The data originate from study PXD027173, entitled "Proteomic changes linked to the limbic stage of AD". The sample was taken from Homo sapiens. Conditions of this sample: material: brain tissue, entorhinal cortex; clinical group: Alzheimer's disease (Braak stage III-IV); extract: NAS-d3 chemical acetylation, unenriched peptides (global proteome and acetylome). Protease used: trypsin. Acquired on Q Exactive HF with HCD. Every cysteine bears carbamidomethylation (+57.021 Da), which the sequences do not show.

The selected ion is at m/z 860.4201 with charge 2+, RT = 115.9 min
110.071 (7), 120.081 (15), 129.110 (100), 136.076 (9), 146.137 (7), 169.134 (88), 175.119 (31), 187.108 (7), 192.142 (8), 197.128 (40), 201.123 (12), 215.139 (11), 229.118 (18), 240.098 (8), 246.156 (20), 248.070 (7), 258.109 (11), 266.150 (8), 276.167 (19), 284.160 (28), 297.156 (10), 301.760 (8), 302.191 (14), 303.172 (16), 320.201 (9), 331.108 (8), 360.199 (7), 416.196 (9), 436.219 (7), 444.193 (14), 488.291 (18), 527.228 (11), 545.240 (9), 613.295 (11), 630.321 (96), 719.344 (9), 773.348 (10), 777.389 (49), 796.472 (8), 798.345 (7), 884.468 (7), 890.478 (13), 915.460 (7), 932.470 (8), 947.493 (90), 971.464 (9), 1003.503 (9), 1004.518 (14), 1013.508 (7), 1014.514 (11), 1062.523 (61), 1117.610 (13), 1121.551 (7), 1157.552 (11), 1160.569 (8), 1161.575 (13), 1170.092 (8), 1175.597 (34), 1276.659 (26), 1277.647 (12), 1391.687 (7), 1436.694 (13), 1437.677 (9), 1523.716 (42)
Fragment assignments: [(175.119, "y1 +R"), (246.156, "y2 +A"), (630.321, "y6"), (777.389, "y7 +F"), (890.478, "y8 +L"), (947.493, "y9 +G"), (1062.523, "y10 +D"), (1175.597, "y11 +L"), (1276.659, "y12 +T"), (1436.694, "y13 +C"), (1523.716, "y14 +S"), (197.128, "b2 +PV"), (284.160, "b3 +S"), (444.193, "b4 +C"), (545.240, "b5 +T"), (773.348, "b7 +LD"), (613.295, "y6-NH3"), (266.150, "b3-H2O"), (527.228, "b5-H2O"), (169.134, "a2"), (416.196, "a4"), (187.108, "internal VS"), (201.123, "internal LD-CO"), (215.139, "internal TL"), (229.118, "internal LD"), (248.070, "internal SC"), (120.081, "immonium F")]
Potential peptides:
- PVSCTLDGLFPASEAR (secure)
Modifications: only the fixed ones; Molecular formula: C74H118N20O25S; Precursor mass error: -2.4 ppm; Matched intensity: 63%; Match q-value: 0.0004; Species: Homo sapiens